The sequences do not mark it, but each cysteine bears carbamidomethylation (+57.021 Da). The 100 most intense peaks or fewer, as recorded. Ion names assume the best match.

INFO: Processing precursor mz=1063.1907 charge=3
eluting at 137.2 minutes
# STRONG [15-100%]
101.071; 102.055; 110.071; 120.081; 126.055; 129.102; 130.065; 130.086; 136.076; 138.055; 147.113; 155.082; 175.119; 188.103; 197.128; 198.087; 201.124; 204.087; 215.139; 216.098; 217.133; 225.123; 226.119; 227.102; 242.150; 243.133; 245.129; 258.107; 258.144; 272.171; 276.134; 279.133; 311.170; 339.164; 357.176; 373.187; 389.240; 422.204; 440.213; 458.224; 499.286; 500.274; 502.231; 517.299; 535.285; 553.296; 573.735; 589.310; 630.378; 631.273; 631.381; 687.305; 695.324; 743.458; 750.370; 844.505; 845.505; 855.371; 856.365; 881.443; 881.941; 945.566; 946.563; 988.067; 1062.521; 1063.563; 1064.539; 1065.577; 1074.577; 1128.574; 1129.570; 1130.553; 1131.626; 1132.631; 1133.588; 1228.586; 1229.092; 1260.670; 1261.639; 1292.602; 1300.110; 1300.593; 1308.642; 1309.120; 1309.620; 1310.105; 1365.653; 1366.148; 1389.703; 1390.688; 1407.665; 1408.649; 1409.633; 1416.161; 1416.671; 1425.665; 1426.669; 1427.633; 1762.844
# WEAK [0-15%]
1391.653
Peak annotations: 147.113 y(1), 389.240 y(3), 517.299 y(4), 630.378 y(5), 743.458 y(6), 844.505 y(7), 945.566 y(8), 1131.626 y(10), 1260.670 y(11), 1389.703 y(12), 881.443 y(15)++, 1308.642 y(22)++, 243.133 b(2), 357.176 b(3), 458.224 b(4), 1425.665 b(12), 129.102 y(1)-H2O, 130.086 y(1)-NH3, 258.144 y(2)-H2O, 499.286 y(4)-H2O, 500.274 y(4)-NH3, 750.370 y(13)-H2O++, 1300.110 y(22)-NH3++, 225.123 b(2)-H2O, 339.164 b(3)-H2O, 440.213 b(4)-H2O, 553.296 b(5)-H2O, 1407.665 b(12)-H2O, 1408.649 b(12)-NH3, 102.055 a(1), 215.139 a(2), 188.103 internal-NT-CO, 198.087 internal-NT-H2O, 216.098 internal-NT, 217.133 internal-PF-CO, 227.102 internal-EP, 242.150 internal-LQ, 245.129 internal-PF, 258.107 internal-QE, 276.134 internal-FQ, 373.187 internal-PFQ, 502.231 internal-EPFQ, 631.273 internal-PFQEE, 101.071 imm(Q), 110.071 imm(H), 120.081 imm(F), 631.381 y(5) isotope, 845.505 y(7) isotope, 881.941 y(15)++ isotope, 946.563 y(8) isotope, 1132.631 y(10) isotope, 1426.669 b(12) isotope
Rank 1: ELNTLCSELHVEPFQEEGETTILQLEK with an M+1 precursor (prob. 0.90)
Modifications: only the fixed ones; Chemical formula: C138H220N34O50S; Share of listed intensity explained: 57%; Backbone bonds with an ion: 15 of 26; Taxon: Homo sapiens; Neutral mass: 3186.550 Da (M+1 peak)

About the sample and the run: The origin of the sample is Homo sapiens. Proteins were proteolysed with trypsin. The spectra were recorded with HCD fragmentation.